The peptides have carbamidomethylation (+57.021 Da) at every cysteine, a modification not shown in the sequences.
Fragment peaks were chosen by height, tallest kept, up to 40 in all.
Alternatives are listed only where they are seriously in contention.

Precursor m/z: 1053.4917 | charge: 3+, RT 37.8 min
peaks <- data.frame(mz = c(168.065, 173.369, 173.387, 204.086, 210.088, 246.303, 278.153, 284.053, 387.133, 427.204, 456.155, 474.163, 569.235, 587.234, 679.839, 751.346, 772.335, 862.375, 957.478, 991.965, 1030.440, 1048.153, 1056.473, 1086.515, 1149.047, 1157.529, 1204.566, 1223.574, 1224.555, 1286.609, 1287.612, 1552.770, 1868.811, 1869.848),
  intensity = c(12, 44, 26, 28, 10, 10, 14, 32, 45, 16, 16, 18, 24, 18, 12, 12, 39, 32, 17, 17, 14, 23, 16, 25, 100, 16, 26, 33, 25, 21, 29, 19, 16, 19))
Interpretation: CPESLFQPAFLGMESAGIHETTYNSIMK - 90%
Modifications: only the fixed ones | Molecular formula: C139H212N34O44S3 | Calculated mass: 3157.4559 Da | Precursor mass error: -0.8 ppm | Matched intensity: 45% | Cleavages seen: 8 of 27 | Order not shown by the fragments: C1-E3, F6-Q7, P8-I18, T21-I26, M27-K28
Annotation: 278.153 is y2 | 387.133 is b3 | 456.155 is b4-H2O | 474.163 is b4 | 569.235 is b5-H2O | 862.375 is b7 | 957.478 is y8 | 1086.515 is y9 | 1149.047 is y21^2 | 1204.566 is y22-NH3^2 | 1223.574 is y10 | 1286.609 is y23^2

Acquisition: For digestion, trypsin was used. Measured on LTQ Orbitrap Velos (HCD).